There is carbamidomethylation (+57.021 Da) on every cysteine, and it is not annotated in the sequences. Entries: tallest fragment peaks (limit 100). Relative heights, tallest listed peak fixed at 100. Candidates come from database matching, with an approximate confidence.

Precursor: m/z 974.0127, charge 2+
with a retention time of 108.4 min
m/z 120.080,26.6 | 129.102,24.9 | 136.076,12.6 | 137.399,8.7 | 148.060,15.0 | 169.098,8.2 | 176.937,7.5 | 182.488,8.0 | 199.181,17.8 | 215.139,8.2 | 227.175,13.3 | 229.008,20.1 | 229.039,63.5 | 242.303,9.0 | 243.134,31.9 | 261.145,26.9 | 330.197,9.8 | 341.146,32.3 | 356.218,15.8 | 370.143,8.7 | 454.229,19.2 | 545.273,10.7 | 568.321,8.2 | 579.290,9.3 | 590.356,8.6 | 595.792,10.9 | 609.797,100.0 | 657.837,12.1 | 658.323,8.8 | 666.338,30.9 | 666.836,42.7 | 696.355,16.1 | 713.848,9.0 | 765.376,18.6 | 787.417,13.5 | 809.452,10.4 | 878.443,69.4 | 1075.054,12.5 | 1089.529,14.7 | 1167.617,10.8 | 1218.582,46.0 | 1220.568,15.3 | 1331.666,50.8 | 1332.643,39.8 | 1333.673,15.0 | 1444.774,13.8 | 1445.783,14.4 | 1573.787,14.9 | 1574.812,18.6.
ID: KAFMTADLPNELIELLE - 99%
Modified residues: none; Chemical formula: C88H143N19O28S; Theoretical neutral mass: 1946.0071 Da; Error: +1.9 ppm; Share of listed intensity explained: 61%; Bonds covered: 9 of 16; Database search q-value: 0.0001
Assignments:
ion	m/z
F immonium	120.080
y1	148.060
int LI-CO	199.181
int LI	227.175
y2-H2O	243.134
y2	261.145
int PNE	341.146
y3-H2O	356.218
int LPNE	454.229
b10²⁺	545.273
b5	579.290
b11²⁺	609.797
b12²⁺	666.338
b12²⁺ 13C	666.836
int PNELIE	696.355
b8	878.443
b10	1089.529
b11	1218.582
b12	1331.666
b13	1444.774
b13 13C	1445.783
b14	1573.787

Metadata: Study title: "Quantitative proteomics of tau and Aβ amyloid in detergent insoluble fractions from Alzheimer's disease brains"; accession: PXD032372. Sample from Homo sapiens. Sarkosyl-insoluble pellets from frontal cortex of Alzheimer's disease brains were analysed by quantitative proteomics to measure amyloid-beta and tau peptides and their modifications. All runs are from AD brains; there is no control group. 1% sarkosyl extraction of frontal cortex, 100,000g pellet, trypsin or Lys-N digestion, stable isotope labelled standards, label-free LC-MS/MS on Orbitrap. Sample details: material: frontal cortex; clinical group: Alzheimer's disease. The protein sample was treated with Lys-N for digestion. Fragmentation was carried out by HCD, with Orbitrap Eclipse as the instrument.